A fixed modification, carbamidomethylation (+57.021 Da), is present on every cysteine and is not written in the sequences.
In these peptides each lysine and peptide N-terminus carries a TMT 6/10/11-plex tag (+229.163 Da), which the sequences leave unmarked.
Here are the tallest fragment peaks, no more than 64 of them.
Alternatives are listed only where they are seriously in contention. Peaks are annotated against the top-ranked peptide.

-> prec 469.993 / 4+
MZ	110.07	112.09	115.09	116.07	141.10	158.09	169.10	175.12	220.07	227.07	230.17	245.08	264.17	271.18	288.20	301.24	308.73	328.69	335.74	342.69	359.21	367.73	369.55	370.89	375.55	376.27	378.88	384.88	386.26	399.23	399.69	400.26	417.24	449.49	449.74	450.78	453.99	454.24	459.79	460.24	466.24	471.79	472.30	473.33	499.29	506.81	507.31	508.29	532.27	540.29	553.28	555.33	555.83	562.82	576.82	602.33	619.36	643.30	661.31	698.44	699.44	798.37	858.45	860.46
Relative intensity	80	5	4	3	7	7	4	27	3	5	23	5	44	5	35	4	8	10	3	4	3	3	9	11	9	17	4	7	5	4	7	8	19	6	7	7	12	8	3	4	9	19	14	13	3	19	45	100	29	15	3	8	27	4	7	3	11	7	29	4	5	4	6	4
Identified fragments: 175.12 (y1), 288.20 (y2), 417.24 (y3), 532.27 (y4), 661.31 (y5), 798.37 (y6), 399.69 (y6 2+), 367.73 (b2 2+), 540.29 (b5 2+), 158.09 (y1-NH3), 271.18 (y2-NH3), 399.23 (y3-H2O), 643.30 (y5-H2O), 453.99 (precursor-CH4SO 4+), 110.07 (imm(H)), 112.09 (imm(R-NH3)), 230.17 (whole tag), 454.24 (precursor-CH4SO 4+ 13C)
Sequences that fit:
#1 M[+15.9949]KETDHEDELR | 99%
Calculated mass: 1875.9402 Da
Protein match: Calmodulin (P04352)
Organism: Chlamydomonas reinhardtii
Observed mass: 1875.943 Da

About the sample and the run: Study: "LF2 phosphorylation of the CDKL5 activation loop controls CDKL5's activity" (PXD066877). In terms of species, the sample is from Chlamydomonas reinhardtii. The sample: method: TMT 6-plex, Q Exactive Plus. Proteins were subjected to digestion with trypsin. Fragmentation type: HCD.